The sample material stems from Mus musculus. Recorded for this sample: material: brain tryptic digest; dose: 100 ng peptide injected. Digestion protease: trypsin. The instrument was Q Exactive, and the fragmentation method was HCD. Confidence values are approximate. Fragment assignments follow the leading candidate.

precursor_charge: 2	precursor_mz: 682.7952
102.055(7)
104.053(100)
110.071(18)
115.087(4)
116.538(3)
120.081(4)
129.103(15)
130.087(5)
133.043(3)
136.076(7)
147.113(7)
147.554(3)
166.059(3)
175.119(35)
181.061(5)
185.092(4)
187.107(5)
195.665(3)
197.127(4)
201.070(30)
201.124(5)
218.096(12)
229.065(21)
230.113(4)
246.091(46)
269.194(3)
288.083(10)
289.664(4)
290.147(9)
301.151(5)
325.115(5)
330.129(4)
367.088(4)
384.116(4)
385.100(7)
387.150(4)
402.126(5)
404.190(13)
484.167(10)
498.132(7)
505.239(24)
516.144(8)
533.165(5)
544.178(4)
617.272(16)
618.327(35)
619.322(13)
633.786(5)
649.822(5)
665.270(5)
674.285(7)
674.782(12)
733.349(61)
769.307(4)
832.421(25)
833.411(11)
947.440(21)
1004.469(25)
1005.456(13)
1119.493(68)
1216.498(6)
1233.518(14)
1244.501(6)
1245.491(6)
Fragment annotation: immonium M = 104.05, y1 = 175.12, a2 = 218.10, b2-NH3 = 229.07, b2 = 246.09, internal N[Deamidated]GD = 288.08, y2 = 290.15, internal DVD = 330.13, internal N[Deamidated]GDV = 387.15, internal NN[Deamidated]GD = 402.13, y3 = 404.19, y4 = 505.24, b5-NH3 = 516.14, b5 = 533.17, y11++ = 617.27, y5 = 618.33, precursor-NH3++ = 674.29, y6 = 733.35, y7 = 832.42, y8 = 947.44, y9 = 1004.47, y10 = 1119.49, y11-NH3 = 1216.50
Proposed peptide: MNN[Deamidated]GDVDLTNDR
Estimated confidence: high
Chemical formula: C52H85N17O24S | Error: +6.2 ppm | Share of listed intensity explained: 66% | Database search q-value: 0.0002 | Protein's organism: Mus musculus | Measured neutral mass: 1363.576 Da | Stretches of unproven order: none